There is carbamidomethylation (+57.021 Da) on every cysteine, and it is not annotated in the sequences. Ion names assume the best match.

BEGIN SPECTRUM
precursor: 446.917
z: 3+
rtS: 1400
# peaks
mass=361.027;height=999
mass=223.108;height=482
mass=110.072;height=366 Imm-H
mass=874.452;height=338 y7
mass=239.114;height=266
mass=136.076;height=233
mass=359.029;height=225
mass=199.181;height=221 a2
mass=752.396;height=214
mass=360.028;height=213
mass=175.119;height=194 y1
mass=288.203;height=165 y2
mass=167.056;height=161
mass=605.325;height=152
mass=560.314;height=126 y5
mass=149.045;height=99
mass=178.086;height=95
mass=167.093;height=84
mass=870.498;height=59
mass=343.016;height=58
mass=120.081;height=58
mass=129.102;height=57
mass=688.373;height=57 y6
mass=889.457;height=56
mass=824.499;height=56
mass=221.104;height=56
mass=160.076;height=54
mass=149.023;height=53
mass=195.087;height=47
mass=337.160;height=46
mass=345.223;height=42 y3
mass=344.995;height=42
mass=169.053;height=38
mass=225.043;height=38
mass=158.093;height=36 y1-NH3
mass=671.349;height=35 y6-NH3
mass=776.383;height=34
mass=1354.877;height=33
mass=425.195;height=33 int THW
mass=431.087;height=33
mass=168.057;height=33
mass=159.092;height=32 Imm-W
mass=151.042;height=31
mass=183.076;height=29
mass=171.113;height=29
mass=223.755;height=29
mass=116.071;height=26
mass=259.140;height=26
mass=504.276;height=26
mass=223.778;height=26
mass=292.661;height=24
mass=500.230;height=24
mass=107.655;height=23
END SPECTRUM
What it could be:
1) LITHWQSQGLR, 0.99
Mods: none; Calculated mass: 1337.7204 Da; Matched intensity: 27%; Species: Sordaria macrospora; Measured neutral mass: 1337.729 Da; Order not shown by the fragments: L1-H4, S7-Q8
Probably co-isolated: SYAQHFTSELR [z=3] - y4 504.28, y5 605.33, y6 752.40, y7 889.46

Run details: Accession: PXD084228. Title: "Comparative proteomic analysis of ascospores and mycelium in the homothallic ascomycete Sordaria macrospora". The material is from Sordaria macrospora. The sample: genotype: wild type; medium: SWG medium. Cleavage enzyme: trypsin. Instrument = Q Exactive HF; fragmentation = HCD.